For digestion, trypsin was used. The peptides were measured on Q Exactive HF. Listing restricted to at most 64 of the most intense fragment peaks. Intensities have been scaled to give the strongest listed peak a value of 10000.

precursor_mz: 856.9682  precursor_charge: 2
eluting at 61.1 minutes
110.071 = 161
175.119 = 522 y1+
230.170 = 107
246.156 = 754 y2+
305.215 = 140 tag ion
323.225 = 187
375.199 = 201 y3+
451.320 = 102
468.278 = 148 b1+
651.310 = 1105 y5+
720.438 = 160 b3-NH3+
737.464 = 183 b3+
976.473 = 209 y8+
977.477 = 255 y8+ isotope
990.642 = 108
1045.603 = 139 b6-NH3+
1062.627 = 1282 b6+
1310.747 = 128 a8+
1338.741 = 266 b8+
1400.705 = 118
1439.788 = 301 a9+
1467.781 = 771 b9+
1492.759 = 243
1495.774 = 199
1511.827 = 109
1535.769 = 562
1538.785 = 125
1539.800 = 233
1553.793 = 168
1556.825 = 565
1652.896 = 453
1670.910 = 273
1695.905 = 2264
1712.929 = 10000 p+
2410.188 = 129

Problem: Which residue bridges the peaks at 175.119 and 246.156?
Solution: The gap equals 71.037 and corresponds to alanine (A), which has a residue mass of 71.037.

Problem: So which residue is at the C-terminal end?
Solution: R, arginine.

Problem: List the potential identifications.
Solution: [TMTpro]-YLRPLDFEEAR (almost certain)

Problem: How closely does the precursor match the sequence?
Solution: We calculate m/z 856.9682, so the error is 0.0 ppm.

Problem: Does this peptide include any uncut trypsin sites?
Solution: It has none.

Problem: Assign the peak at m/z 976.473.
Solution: At m/z 976.473 the ion is y8+, which denotes the last 8 residues (PLDFEEAR), charge 1+.